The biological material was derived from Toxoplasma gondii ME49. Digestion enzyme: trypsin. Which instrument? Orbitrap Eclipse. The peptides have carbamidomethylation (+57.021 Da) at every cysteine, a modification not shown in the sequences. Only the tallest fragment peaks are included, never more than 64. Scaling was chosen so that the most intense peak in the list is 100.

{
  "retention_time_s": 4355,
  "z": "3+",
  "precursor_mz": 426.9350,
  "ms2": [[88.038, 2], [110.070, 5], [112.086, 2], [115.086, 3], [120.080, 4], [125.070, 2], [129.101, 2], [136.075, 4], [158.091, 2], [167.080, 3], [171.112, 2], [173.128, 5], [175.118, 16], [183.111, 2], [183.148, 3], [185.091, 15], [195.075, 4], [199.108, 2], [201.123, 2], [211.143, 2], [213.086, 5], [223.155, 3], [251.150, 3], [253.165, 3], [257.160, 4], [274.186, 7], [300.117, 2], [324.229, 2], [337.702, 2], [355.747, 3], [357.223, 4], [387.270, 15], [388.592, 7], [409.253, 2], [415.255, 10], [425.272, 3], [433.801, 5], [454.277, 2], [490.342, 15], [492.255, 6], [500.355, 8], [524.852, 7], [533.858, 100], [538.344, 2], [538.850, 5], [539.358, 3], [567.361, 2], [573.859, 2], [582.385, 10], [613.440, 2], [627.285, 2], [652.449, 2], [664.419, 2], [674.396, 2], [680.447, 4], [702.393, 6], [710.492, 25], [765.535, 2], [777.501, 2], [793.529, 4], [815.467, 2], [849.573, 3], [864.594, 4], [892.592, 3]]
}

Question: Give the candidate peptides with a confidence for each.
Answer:
* DPSLRPLLIVR | 0.99

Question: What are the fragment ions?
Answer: 175.118 -> y1; 274.186 -> y2; 387.270 -> y3; 500.355 -> y4; 613.440 -> y5; 710.492 -> y6; 355.747 -> y6^2; 433.801 -> y7^2; 490.342 -> y8^2; 533.858 -> y9^2; 582.385 -> y10^2; 388.592 -> y10^3; 213.086 -> b2; 300.117 -> b3; 158.091 -> y1-17; 257.160 -> y2-17; 849.573 -> y7-17; 524.852 -> y9-18^2; 195.075 -> b2-18; 88.038 -> a1; 185.091 -> a2; 173.128 -> int SL-28; 183.111 -> int SL-18; 183.148 -> int PL-28; 201.123 -> int SL; 211.143 -> int PL; 324.229 -> int PLL; 357.223 -> int SLR; 454.277 -> int PSLR; 112.086 -> R-17 immonium